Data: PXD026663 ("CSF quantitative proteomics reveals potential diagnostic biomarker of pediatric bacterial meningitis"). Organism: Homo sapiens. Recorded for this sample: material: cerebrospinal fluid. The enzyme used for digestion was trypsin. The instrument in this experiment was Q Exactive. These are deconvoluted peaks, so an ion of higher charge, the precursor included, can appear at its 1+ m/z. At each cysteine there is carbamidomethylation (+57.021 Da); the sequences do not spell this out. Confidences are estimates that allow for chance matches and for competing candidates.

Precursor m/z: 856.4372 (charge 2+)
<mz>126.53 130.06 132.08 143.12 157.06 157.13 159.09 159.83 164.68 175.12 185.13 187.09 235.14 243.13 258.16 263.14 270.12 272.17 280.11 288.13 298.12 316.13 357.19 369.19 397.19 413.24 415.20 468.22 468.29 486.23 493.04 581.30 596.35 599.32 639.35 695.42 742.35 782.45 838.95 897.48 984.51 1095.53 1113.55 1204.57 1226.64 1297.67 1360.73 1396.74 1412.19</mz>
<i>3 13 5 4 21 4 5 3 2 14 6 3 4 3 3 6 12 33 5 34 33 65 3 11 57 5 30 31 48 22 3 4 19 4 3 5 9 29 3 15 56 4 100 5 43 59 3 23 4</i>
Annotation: y1 +R = 175.12, y2 +P = 272.17, y4 +PV = 468.29, y5 +Q = 596.35, y6 +V = 695.42, y7 +S = 782.45, y8 +D = 897.48, y9 +S = 984.51, y10 +E = 1113.55, y11 +I = 1226.64, y12 +A = 1297.67, y13 +V = 1396.74, b2 +EW = 316.13, b3 +V = 415.20, b4 +A = 486.23, b5 +I = 599.32, y10-H2O = 1095.53, b2-H2O = 298.12, b3-H2O = 397.19, b4-H2O = 468.22, b5-H2O = 581.30, a2 = 288.13, internal-AI-CO = 157.13, internal-AI = 185.13, internal-IE = 243.13, internal-WVA = 357.19, internal-VAIE = 413.24, immonium W = 159.09
Proposed sequence: EWVAIESDSVQPVPR (0.99)
Molecular formula: C76H118N20O25; Monoisotopic mass: 1710.8577 Da; Bonds covered: 12 of 14; Protein's organism: Homo sapiens; Precursor neutral mass: 1710.860 Da